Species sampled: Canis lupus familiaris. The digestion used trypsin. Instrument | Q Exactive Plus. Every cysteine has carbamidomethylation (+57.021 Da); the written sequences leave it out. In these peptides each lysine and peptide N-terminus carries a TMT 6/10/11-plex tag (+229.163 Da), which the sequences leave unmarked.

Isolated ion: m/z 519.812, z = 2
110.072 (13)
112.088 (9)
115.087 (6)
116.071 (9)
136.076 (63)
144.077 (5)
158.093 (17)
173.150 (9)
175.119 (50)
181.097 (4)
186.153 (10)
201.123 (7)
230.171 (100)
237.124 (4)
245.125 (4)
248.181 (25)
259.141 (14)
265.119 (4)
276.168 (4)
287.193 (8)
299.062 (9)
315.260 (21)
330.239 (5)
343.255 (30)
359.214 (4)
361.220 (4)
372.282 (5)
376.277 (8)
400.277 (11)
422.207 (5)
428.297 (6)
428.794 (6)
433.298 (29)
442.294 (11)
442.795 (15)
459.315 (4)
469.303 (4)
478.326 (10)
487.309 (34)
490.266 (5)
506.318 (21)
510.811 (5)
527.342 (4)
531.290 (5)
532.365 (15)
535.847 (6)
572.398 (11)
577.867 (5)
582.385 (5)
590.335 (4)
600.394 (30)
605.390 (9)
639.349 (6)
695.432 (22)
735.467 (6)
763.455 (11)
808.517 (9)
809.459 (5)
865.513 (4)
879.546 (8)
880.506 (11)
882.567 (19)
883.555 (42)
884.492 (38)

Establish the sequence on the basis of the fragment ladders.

Converting the precursor at m/z 519.812 (2+) to neutral mass gives 1037.609 Da.

From the C-terminus, the y series, with water plus one proton (19.018) as its origin:
y1 175.119: +156.101 = R
y2 276.168: +101.049 = T
y 639.349: +363.181 = an unassigned stretch
Last y ion to MH+: 399.27 = possibly A + V, or G + L/I, after taking off the terminal +229.16

From the N-terminus, the b series, with one proton (1.007) as its origin:
b1 287.193: +286.186 = G with the terminal +229.16
b2 400.277: +113.084 = L/I
b3 487.309: +87.032 = S
b4 600.394: +113.085 = L/I
b5 763.455: +163.061 = Y
MH+ less water exceeds the last b ion by 257.15, corresponding to possibly R + T

Matched to GLSLYTR, 1037.607 Da calc. The masses do not tell L from I, so that choice is not read from the ladders.

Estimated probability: 99%
Peak annotations: 112.088 [R-NH3 immonium]; 136.076 [Y immonium]; 158.093 [y1-NH3]; 175.119 [y1]; 230.171 [whole tag]; 259.141 [y2-NH3]; 276.168 [y2]; 287.193 [b1]; 372.282 [a2]; 400.277 [b2]; 422.207 [y3-NH3]; 459.315 [a3]; 469.303 [b3-H2O]; 487.309 [b3]; 510.811 [p-H2O++]; 572.398 [a4]; 582.385 [b4-H2O]; 600.394 [b4]; 639.349 [y5]; 735.467 [a5]; 763.455 [b5]